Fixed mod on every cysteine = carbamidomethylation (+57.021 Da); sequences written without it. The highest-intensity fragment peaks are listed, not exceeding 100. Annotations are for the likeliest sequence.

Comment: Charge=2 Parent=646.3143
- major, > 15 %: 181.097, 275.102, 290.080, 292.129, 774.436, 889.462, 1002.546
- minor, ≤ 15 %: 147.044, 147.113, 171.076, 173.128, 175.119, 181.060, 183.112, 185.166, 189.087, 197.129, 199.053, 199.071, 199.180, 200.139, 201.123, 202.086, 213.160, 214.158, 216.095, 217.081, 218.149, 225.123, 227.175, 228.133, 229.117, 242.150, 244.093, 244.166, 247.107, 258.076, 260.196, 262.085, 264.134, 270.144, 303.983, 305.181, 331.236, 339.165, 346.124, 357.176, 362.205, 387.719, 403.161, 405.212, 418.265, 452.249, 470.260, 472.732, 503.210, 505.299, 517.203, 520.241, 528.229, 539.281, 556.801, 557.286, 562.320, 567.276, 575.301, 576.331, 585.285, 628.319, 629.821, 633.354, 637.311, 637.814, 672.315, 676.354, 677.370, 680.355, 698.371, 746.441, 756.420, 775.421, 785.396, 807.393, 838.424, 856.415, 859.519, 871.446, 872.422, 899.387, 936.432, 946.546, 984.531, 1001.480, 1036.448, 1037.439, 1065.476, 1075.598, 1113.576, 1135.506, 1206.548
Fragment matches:
147.113,y1
260.196,y2
262.085,a2
290.080,b2
331.236,y3
339.165,int(ELN-H2O)
346.124,int(TED)
357.176,int(ELN)
403.161,b3
517.203,b4
557.286,y5-H2O
575.301,y5
637.311,precursor-H2O^2+
637.814,precursor-H2O^2+ iso1
676.354,y6
775.421,y7
871.446,y8-H2O
872.422,y8-NH3
889.462,y8
984.531,y9-H2O
1002.546,y9
1113.576,y10-H2O
Sequence: CELNVTEDALK [99%]
Modified residues: only the fixed ones
Calculated monoisotopic mass: 1290.6126 Da
Mass error: +1.1 ppm
Intensity explained: 34%
Cleavages seen: 8 of 10
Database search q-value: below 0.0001
Protein: ATP-dependent clpX-like chaperone, mitochondrial (CLPX, F1N155)
Protein positions: 538-548
Protein's organism: Bos taurus

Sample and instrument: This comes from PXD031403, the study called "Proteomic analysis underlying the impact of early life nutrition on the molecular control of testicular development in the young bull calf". The sample comes from Bos taurus. Recorded for this sample: material: testes parenchyma. Enzyme used for proteolysis: trypsin. Spectra from Q Exactive, fragmentation method HCD.